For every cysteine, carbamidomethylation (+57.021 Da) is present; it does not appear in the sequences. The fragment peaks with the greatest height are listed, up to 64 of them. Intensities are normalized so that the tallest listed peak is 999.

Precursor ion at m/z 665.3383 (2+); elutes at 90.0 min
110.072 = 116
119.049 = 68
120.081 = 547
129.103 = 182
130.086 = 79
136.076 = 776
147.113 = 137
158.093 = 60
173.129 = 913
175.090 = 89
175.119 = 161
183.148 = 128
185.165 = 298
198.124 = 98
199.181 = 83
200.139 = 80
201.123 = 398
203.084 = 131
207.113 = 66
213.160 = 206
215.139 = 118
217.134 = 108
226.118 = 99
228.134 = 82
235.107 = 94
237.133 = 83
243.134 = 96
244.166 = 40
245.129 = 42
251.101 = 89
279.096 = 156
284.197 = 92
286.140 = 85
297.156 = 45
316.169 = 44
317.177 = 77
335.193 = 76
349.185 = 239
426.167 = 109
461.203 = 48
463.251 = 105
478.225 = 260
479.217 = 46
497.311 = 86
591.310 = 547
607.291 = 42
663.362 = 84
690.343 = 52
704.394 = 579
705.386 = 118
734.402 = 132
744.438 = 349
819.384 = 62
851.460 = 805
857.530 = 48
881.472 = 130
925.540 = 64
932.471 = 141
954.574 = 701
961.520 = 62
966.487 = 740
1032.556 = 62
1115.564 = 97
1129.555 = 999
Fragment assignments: 175.119 y1+, 349.185 y3+, 478.225 y4+, 591.310 y5+, 704.394 y6+, 851.460 y7+, 966.487 y8+, 1129.555 y9+, 201.123 b2+, 479.217 b4+, 158.093 y1-NH3+, 461.203 b4-H2O+, 173.129 a2+, 215.139 internal LE-CO, 243.134 internal LE, 251.101 internal YD-CO, 279.096 internal YD, 426.167 internal YDF, 120.081 F immonium, 136.076 Y immonium
Suggested sequence: SLYDFLLESSR, probability 99%
PTMs: none | Formula: C60H92N14O20 | Monoisotopic mass: 1328.6612 Da | Precursor mass error: +0.6 ppm | Matched intensity: 60% | Protein match: PRA1 family protein (410130, A0A7M7GAF2) | Residues: 18-28 | Neutral mass: 1328.662 Da

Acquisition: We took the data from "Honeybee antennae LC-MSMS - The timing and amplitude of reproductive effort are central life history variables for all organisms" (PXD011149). Source organism: Apis mellifera. The study asks why honey bees selected for royal jelly production raise far more queens, focusing on sensory differences in nurse bees. Antennal proteomes of nurse bees from unselected Italian bees and royal jelly bees (3 colonies each) were compared by label-free quantification. The proteins had been digested by trypsin. Source instrument: Q Exactive.